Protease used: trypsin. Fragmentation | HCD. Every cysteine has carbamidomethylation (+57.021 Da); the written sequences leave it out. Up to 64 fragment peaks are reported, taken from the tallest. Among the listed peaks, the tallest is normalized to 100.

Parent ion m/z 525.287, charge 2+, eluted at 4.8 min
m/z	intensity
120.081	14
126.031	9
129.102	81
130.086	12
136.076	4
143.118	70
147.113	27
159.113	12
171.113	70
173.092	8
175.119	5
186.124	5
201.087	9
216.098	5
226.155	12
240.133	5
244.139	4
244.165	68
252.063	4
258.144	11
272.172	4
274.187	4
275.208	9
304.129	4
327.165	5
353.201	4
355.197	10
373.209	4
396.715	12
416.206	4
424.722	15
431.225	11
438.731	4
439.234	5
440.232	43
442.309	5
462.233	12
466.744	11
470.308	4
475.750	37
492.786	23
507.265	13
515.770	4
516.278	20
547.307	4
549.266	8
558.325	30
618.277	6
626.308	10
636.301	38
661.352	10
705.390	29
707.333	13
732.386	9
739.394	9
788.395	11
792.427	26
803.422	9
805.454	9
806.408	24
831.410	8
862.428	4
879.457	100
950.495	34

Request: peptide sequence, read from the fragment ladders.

Charge 2+ and m/z 525.287 put the neutral mass of the precursor at 1048.559 Da.

Starting from water plus a proton (19.018), the y series reads from the C-terminus:
y1 147.113: +128.095 = K
y2 244.165: +97.052 = P
y3 373.209: +129.044 = E
y5 558.325: +185.116 = a gap that fits G + K (order open)
y6 705.390: +147.065 = F
y7 792.427: +87.037 = S
y8 879.457: +87.030 = S
y9 950.495: +71.038 = A
From the final y ion to the full peptide (MH+): 99.07 = V

b series, N-terminal end first, starting from the mass of a proton (1.007):
b2 171.113: +170.106 = a gap that fits A + V, or G + L/I (order open)
b3 258.144: +87.031 = S
b? 549.266: +291.122 = a gap that fits Q + Y (order open)
b? 806.408: +257.142 = a gap that fits E + K, or R + T (order open)
From the last b ion up to MH+ less water: 225.15 = a gap that fits K + P (order open)

b 549.266 plus y 558.325 differs from the neutral mass plus two protons by 57.02 = G
b 549.266 plus y 373.209 differs from the neutral mass plus two protons by 128.10 = K

Peptide matched to the spectrum: VASSFGKEPK, computed mass 1048.555 Da.

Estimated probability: 99%
Interpreted peaks: y1 +K = 147.11 | y2 +P = 244.17 | y3 +E = 373.21 | y5 +GK = 558.33 | y6 +F = 705.39 | y6 2+ = 353.20 | y7 +S = 792.43 | y7 2+ = 396.72 | y8 +S = 879.46 | y8 2+ = 440.23 | y9 +A = 950.50 | y9 2+ = 475.75 | b2 +VA = 171.11 | b3 +S = 258.14 | b6 +SFG = 549.27 | b8 +KE = 806.41 | y1-H2O = 129.10 | y1-NH3 = 130.09 | y2-H2O = 226.16 | y3-H2O = 355.20 | y8-NH3 = 862.43 | y8-H2O 2+ = 431.23 | y9-H2O 2+ = 466.74 | b3-H2O = 240.13 | b4-H2O = 327.17 | b8-H2O = 788.40 | a2 = 143.12 | precursor-H2O 2+ = 516.28 | internal-GK = 186.12 | internal-FGKE = 462.23 | imm(F) = 120.08